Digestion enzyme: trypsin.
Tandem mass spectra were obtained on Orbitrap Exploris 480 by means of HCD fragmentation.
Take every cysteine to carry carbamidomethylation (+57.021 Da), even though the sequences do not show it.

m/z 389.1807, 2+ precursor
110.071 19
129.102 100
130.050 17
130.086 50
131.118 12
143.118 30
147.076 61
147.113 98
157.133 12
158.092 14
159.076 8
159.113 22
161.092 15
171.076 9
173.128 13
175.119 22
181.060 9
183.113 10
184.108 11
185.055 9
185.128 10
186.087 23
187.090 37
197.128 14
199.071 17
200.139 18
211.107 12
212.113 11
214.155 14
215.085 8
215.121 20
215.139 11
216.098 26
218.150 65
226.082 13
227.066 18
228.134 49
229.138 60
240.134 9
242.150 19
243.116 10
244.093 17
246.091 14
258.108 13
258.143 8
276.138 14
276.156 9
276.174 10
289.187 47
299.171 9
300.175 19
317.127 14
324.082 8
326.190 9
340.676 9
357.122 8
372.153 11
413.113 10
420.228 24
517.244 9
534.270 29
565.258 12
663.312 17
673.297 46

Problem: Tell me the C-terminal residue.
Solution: Lysine, i.e. K.

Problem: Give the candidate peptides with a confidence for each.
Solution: NENMAAK (prob. 0.99)

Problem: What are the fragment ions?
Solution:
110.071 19 unknown
129.102 100 y1-H2O+
130.050 17 unknown
130.086 50 y1-NH3+
131.118 12 unknown
143.118 30 unknown
147.076 61 unknown
147.113 98 y1+
157.133 12 unknown
158.092 14 unknown
159.076 8 unknown
159.113 22 unknown
161.092 15 unknown
171.076 9 unknown
173.128 13 unknown
175.119 22 unknown
181.060 9 unknown
183.113 10 unknown
184.108 11 unknown
185.055 9 unknown
185.128 10 unknown
186.087 23 unknown
187.090 37 unknown
197.128 14 unknown
199.071 17 unknown
200.139 18 y2-H2O+
211.107 12 unknown
212.113 11 unknown
214.155 14 unknown
215.085 8 unknown
215.121 20 unknown
215.139 11 unknown
216.098 26 a2+
218.150 65 y2+
226.082 13 b2-H2O+
227.066 18 b2-NH3+
228.134 49 unknown
229.138 60 unknown
240.134 9 unknown
242.150 19 unknown
243.116 10 unknown
244.093 17 b2+
246.091 14 unknown
258.108 13 unknown
258.143 8 unknown
276.138 14 unknown
276.156 9 unknown
276.174 10 unknown
289.187 47 y3+
299.171 9 unknown
300.175 19 unknown
317.127 14 internal NMA
324.082 8 unknown
326.190 9 unknown
340.676 9 unknown
357.122 8 unknown
372.153 11 unknown
413.113 10 unknown
420.228 24 y4+
517.244 9 y5-NH3+
534.270 29 y5+
565.258 12 unknown
663.312 17 y6+
673.297 46 unknown

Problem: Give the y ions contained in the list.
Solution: y1, y2, y3, y4, y5 and y6.

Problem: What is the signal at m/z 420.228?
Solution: That peak, m/z 420.228, is y4+: the last 4 residues (MAAK), charge 1+.